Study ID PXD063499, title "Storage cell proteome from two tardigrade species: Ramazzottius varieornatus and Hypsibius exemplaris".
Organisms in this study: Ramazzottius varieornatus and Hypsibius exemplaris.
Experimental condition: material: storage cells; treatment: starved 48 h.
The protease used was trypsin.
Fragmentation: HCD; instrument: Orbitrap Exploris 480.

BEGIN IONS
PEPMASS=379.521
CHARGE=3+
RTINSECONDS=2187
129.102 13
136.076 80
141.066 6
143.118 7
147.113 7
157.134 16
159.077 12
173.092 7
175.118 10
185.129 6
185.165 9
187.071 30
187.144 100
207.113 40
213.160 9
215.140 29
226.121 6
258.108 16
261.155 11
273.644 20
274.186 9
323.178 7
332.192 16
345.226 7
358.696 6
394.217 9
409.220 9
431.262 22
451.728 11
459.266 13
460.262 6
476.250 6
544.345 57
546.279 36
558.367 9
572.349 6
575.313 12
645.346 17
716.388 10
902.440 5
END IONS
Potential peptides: {"AYDAAVHYAR": "secure, 99%"}
Source protein: Histidine ammonia-lyase (BV898_11803, A0A1W0WFS1); Protein positions: 345-354; Taxon: Hypsibius exemplaris; Neutral mass: 1135.541 Da; Residues whose order the peaks leave open: A1-Y2, Y8-A9
Matched peaks: [(136.076, "Imm-Y"), (175.118, "y1"), (207.113, "a2"), (258.108, "internal-DAA"), (273.644, "y4++"), (323.178, "y5++"), (358.696, "y6++"), (394.217, "y7++"), (409.220, "y3"), (451.728, "y8++"), (546.279, "y4"), (645.346, "y5"), (716.388, "y6"), (902.440, "y8")]